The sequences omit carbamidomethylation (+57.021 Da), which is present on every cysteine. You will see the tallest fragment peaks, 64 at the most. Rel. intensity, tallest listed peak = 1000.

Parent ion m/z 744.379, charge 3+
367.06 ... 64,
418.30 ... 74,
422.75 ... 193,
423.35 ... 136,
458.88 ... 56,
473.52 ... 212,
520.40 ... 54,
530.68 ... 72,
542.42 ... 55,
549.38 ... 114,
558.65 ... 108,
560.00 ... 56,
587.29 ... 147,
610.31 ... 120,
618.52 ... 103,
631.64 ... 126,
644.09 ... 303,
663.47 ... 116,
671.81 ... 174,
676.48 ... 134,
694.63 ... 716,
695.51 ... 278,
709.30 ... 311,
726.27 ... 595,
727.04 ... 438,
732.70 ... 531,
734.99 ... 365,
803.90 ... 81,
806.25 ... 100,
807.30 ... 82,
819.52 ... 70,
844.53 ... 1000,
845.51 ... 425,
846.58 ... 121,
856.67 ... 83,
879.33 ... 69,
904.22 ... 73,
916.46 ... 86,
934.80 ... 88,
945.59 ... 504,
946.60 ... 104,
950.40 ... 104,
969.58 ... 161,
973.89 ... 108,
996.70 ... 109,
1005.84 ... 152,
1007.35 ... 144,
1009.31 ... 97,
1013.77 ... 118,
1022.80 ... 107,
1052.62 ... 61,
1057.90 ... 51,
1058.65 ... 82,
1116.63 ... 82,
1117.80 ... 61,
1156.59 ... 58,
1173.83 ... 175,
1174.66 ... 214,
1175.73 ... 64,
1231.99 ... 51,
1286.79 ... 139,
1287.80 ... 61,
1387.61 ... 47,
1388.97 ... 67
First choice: LSYGGAQEYFGITPDLTTLGK (confidence 90%)
Mods: none; Theoretical neutral mass: 2230.1158 Da; Share of listed intensity explained: 46%; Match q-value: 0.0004
Annotated peaks: 418.30 [y4], 844.53 [y8], 945.59 [y9], 473.52 [y9(2+)], 1058.65 [y10], 558.65 [y11(2+)], 934.80 [y18(2+)], 549.38 [b6], 969.58 [b9], 1116.63 [b10], 1173.83 [b11], 587.29 [b11(2+)], 1286.79 [b12], 644.09 [b12(2+)], 1387.61 [b13], 694.63 [b13(2+)], 1007.35 [y19-H2O(2+)], 1156.59 [b11-NH3], 1005.84 [b19-H2O(2+)], 845.51 [y8 13C], 946.60 [y9 13C], 1117.80 [b10 13C], 1287.80 [b12 13C]

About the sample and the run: Taxonomy: Populus tremula x Populus alba. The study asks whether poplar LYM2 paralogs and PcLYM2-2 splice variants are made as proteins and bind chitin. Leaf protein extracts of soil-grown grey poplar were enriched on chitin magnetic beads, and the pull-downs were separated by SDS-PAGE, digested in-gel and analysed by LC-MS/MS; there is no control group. Conditions of this sample: strain: INRA 717-1B4; material: leaf; extract: chitin bead affinity pull-down, SDS-PAGE gel slice in-gel tryptic digest. The peptides result from digestion with trypsin. Acquisition instrument: LTQ Orbitrap Velos. Fragment tolerance: 0.5 m/z.